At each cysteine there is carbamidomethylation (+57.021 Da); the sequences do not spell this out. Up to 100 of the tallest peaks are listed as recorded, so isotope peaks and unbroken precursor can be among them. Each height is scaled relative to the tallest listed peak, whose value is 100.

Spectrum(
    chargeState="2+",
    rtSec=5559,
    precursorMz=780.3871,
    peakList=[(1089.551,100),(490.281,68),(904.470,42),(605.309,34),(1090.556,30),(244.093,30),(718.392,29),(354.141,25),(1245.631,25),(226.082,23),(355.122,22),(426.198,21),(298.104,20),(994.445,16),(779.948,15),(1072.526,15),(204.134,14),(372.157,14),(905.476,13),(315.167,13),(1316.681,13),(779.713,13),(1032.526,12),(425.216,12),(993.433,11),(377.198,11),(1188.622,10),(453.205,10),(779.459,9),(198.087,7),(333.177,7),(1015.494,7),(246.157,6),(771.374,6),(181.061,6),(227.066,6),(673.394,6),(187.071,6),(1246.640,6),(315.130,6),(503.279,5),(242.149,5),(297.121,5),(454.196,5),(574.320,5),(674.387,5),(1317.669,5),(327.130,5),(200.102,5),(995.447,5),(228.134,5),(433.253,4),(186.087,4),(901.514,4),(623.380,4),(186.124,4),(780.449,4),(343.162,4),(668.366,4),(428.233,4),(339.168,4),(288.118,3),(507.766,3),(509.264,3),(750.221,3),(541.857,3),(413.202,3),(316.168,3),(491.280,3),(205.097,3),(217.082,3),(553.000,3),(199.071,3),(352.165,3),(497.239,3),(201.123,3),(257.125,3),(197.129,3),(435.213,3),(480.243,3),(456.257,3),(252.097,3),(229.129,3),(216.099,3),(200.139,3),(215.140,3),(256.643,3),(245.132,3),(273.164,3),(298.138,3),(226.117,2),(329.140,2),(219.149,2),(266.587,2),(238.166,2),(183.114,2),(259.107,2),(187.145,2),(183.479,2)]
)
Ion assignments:
186.087  internal-GQ
187.071  internal-DA
216.099  a2
226.082  b2-H2O
227.066  b2-NH3
228.134  internal-AGV
229.129  y2-NH3
244.093  b2
245.132  internal-LM
246.157  y2
297.121  b3-H2O
298.104  b3-NH3
315.130  b3
316.168  internal-LMA
343.162  internal-DAGV
354.141  b4-H2O
355.122  b4-NH3
377.198  y3
428.233  internal-QWI
453.205  b5-H2O
454.196  b5-NH3
490.281  y4
491.280  y4 iso1
507.766  y8-H2O++
605.309  y5
718.392  y6
771.374  parent-H2O++
904.470  y7
905.476  y7 iso1
1032.526  y8
1072.526  y9-NH3
1089.551  y9
1090.556  y9 iso1
1188.622  y10
1245.631  y11
1246.640  y11 iso1
1316.681  y12
Likeliest peptide: QDAGVGQWIDLMAR (confidence 0.99)
Mods: none; Elemental formula: C67H106N20O21S; Calculated mass: 1558.7562 Da; Precursor error: +2.2 ppm; Bonds covered: 11 of 13; Measured neutral mass: 1558.760 Da; Order not shown by the fragments: Q1-D2, A13-R14

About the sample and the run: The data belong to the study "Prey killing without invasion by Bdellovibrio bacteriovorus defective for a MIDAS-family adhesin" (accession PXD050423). Proteomics of empty E. coli prey bdelloplasts left after predation by a Bdellovibrio bacteriovorus mutant lacking the MIDAS adhesin gene bd0875. The aim was to show that predator proteins secreted during failed invasion remain in the dead prey. A single enriched sample was analysed. Urea denaturation, TCEP reduction, chloroacetamide alkylation, LysC and trypsin digestion, C18 stage-tip desalting; nanoLC (C18, 120 min gradient) on Q Exactive, DDA, HCD. Experimental condition: organism: Escherichia coli prey with Bdellovibrio bacteriovorus predator; strain: B. bacteriovorus HD100 Δbd0875 on E. coli S17-1; material: empty bdelloplasts enriched by Percoll gradient; genotype: predator deletion of bd0875 (MIDAS adhesin). The sample was digested using trypsin. Acquired on Q Exactive with HCD.